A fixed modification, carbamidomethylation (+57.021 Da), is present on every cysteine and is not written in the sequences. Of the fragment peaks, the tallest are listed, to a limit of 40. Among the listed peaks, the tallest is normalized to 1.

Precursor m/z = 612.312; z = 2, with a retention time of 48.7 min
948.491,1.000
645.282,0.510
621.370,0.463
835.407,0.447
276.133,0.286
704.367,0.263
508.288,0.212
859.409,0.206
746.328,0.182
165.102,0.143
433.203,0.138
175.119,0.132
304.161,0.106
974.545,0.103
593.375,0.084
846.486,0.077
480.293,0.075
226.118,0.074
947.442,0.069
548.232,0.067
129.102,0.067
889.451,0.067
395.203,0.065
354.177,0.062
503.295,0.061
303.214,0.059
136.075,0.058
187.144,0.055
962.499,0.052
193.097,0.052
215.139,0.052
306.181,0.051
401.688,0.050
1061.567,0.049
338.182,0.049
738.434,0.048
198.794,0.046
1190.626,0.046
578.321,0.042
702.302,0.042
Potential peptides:
1. FQLMNSIQSR, 99%
Monoisotopic mass: 1222.6128 Da
Share of listed intensity explained: 38%
Cleavages seen: 5 of 9
Identified fragments:
- y1, 175.119
- b2, 276.133
- y4, 503.295
- y6, 704.367
- y7, 835.407
- y8, 948.491
Probably mixed in: GISHIIPQQLTPDEER (3+), giving y2 304.161, b4 395.203, y3 433.203, b5 508.288, y4 548.232, b6 621.370, y5 645.282, y6 746.328, b8 846.486, y7 859.409, b9 974.545

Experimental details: The analysed material came from Schistosoma mansoni. Conditions of this sample: material: esophageal fragment of adult worm; time: adult, 45 days after mouse infection. Protease for the digest: trypsin. MS/MS acquired on Q Exactive HF.